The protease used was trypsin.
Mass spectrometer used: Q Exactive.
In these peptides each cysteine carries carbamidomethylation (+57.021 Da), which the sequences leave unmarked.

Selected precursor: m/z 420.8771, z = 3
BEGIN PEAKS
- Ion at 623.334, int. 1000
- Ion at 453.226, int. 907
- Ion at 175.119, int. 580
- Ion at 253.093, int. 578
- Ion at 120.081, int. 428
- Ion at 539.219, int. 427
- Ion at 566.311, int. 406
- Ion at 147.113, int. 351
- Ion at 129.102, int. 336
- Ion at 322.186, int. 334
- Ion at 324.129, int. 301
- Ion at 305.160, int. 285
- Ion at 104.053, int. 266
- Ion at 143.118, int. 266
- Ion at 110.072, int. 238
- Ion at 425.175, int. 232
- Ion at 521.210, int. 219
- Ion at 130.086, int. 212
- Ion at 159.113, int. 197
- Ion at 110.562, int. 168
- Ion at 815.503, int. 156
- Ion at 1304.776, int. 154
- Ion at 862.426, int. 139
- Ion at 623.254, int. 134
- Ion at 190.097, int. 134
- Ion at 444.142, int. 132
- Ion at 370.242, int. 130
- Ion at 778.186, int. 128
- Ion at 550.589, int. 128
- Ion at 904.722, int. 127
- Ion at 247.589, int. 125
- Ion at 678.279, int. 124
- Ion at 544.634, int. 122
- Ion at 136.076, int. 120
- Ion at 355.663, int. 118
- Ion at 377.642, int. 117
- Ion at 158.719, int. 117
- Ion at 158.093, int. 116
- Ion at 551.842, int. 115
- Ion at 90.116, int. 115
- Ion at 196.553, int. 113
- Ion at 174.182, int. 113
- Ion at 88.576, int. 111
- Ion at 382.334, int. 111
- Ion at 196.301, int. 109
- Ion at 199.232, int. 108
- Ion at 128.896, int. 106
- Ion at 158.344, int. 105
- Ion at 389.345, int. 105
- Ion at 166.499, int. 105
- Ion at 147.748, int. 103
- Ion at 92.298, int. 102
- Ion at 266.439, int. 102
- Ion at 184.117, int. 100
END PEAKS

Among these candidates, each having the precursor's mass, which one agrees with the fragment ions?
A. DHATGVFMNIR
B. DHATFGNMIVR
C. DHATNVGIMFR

Option C.

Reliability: confident, 99%
Assigned peaks: 175.119: y1 | 322.186: y2 | 453.226: y3 | 566.311: y4 | 623.334: y5 | 253.093: b2 | 324.129: b3 | 425.175: b4 | 539.219: b5 | 158.093: y1-NH3 | 305.160: y2-NH3 | 521.210: b5-H2O | 678.279: b7-NH3 | 104.053: M immonium | 110.072: H immonium | 120.081: F immonium